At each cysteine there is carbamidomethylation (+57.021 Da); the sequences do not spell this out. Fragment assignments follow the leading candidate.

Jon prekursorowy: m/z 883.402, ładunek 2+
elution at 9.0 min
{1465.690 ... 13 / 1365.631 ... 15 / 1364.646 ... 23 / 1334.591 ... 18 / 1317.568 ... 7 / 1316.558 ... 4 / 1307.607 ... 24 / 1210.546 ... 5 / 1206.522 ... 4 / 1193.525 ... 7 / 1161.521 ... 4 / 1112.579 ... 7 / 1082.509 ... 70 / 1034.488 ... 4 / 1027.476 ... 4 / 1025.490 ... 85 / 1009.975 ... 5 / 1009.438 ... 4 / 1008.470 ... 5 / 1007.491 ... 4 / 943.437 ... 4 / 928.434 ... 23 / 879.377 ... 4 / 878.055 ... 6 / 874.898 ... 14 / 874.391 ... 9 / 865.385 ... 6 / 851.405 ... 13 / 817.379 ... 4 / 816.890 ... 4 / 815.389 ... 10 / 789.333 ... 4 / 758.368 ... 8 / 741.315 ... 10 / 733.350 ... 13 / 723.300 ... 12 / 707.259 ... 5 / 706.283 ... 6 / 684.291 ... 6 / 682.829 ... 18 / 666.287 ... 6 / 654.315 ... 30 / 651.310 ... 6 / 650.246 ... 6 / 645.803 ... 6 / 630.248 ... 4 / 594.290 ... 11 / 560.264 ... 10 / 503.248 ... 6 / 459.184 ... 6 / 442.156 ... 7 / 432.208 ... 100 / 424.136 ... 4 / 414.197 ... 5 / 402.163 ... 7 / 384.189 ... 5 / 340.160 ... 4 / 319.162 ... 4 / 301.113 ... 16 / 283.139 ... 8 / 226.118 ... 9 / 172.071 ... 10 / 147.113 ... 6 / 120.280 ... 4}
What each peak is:
147.113 y1
319.162 y3
432.208 y4
503.248 y5
560.264 y6
758.368 y8
815.389 y9
928.434 y10
1025.490 y11
1082.509 y12
1307.607 y14
654.315 y14++
1364.646 y15
682.829 y15++
1465.690 y16
733.350 y16++
172.071 b2
301.113 b3
402.163 b4
459.184 b5
684.291 b7
741.315 b8
1206.522 b13
1334.591 b15
414.197 y4-H2O
1007.491 y11-H2O
1008.470 y11-NH3
645.803 y14-NH3++
817.379 y18-H2O++
442.156 b5-NH3
666.287 b7-H2O
723.300 b8-H2O
1317.568 b15-NH3
874.391 precursor-H2O++
874.898 precursor-NH3++
226.118 internal PQ
283.139 internal GPQ
340.160 internal GPQG
384.189 internal TGPQ
Candidate peptides:
  NGETGPQGPP[+15.9949]GPTGAP[+15.9949]GDK | 90%
Mods: oxidation on P10 and oxidation on P16
Calculated monoisotopic mass: 1764.7915 Da
Cleavages seen: 14 of 18
Precursor neutral mass: 1764.789 Da
Order not fixed by the main ion series: N1-G2, P6-Q7, P12-T13, G17-D18

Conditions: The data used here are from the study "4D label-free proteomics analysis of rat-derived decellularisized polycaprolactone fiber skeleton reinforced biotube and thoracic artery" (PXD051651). Source organism: Rattus norvegicus. The sample: material: decellularized polycaprolactone fiber reinforced biotube. The protease here was trypsin. Acquisition: HCD on Orbitrap Fusion.